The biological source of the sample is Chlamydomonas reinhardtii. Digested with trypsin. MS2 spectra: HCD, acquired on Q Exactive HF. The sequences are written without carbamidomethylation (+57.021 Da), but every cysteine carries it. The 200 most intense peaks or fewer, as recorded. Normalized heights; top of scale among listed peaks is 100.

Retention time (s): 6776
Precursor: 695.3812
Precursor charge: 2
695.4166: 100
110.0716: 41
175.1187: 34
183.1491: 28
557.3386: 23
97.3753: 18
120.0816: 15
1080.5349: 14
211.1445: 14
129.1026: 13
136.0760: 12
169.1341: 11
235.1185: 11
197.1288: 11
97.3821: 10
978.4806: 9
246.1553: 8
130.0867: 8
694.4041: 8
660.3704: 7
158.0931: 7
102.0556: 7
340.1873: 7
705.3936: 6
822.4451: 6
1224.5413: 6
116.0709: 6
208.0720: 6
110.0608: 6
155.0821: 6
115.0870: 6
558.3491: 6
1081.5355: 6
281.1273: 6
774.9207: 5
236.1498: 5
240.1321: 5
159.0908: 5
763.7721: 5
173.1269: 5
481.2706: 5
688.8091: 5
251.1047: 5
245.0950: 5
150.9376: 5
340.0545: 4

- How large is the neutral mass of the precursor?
  Evaluating 2 × (m/z − 1.00728) gives 1388.748 Da.

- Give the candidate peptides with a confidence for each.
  {"VPIEEQHPITAR": "99%"}

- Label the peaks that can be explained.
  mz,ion
102.06,imm E
110.07,imm H
158.09,y1-NH3
169.13,a2
175.12,y1
197.13,b2
246.16,y2
340.19,internal PIE
557.34,y5
822.45,y7
1080.53,y9
1081.54,y9 13C

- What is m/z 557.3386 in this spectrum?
  The annotation at m/z 557.3386 is y5, which stands for the last 5 residues (PITAR), charge 1+.